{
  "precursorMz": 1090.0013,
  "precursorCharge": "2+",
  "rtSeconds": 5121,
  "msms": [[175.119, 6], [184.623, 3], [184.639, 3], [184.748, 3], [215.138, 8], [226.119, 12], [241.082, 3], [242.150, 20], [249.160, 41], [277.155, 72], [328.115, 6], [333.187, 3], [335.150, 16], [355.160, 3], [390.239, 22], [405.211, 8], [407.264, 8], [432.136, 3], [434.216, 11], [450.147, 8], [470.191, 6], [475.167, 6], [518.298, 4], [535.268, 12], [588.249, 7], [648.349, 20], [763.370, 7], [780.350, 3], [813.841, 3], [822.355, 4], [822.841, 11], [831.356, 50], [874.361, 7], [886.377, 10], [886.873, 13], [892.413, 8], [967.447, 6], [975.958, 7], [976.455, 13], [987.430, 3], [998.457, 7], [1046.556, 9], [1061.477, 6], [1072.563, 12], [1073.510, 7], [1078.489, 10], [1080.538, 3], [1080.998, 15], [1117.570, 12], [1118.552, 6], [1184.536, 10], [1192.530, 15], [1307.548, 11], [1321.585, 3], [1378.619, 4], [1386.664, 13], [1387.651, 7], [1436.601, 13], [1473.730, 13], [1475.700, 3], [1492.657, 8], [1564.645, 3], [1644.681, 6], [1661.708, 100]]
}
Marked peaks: 998.46 y8 | 1184.54 y9 | 1321.59 y10 | 1378.62 y11 | 1492.66 y12 | 475.17 b4 | 588.25 b5 | 328.12 b3-H2O | 886.87 b15-H2O 2+
Sequence: ESEEIVNGHWTNFC(cam)SLEK
Match confidence: high
Modifications: carbamidomethylation on C14 | Chemical formula: C94H139N25O33S | Theoretical neutral mass: 2177.9688 Da | Precursor mass error: +8.8 ppm | Intensity explained: 9% | Bond coverage: 7 of 17 | Neutral mass: 2177.988 Da

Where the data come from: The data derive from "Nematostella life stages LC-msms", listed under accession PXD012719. The sample was obtained from Nematostella vectensis. For digestion, trypsin was used. MS instrument: Q Exactive | fragmentation: HCD.